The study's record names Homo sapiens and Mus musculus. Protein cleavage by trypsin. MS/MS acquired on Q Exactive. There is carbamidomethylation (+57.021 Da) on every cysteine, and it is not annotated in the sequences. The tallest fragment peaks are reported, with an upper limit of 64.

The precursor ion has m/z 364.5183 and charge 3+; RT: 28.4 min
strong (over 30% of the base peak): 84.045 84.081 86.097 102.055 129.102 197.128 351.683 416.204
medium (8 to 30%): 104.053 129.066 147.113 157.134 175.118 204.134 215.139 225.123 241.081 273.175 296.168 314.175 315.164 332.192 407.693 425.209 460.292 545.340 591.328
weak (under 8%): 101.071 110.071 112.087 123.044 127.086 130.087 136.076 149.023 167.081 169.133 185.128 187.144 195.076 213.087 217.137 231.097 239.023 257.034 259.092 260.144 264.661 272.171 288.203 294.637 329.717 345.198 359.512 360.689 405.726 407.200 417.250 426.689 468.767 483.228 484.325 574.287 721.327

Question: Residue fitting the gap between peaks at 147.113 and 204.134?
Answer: Subtraction gives 57.021, which matches the residue mass of glycine (G) (57.021).

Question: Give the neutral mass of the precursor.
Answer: M = (m/z − 1.00728) × 3 = 1090.533 Da.

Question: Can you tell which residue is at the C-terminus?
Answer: That is lysine (K).

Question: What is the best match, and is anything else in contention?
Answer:
- EIEEMKQGK	0.99

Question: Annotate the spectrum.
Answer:
84.045,imm(E-H2O)
84.081,imm(K-NH3)
86.097,imm(L/I)
101.071,imm(Q)
102.055,a1+
104.053,imm(M)
129.102,y1-H2O+
130.087,y1-NH3+
147.113,y1+
204.134,y2+
215.139,a2+
225.123,b2-H2O+
296.168,y5++
315.164,y3-NH3+
332.192,y3+
351.683,y6-H2O++
360.689,y6++
416.204,y7-H2O++
425.209,y7++
460.292,y4+
591.328,y5+

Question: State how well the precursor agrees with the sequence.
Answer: We calculate m/z 364.5182, so the error is +0.2 ppm.

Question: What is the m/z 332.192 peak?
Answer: Assignment for m/z 332.192: y3+, i.e. the last 3 residues (QGK), charge 1+.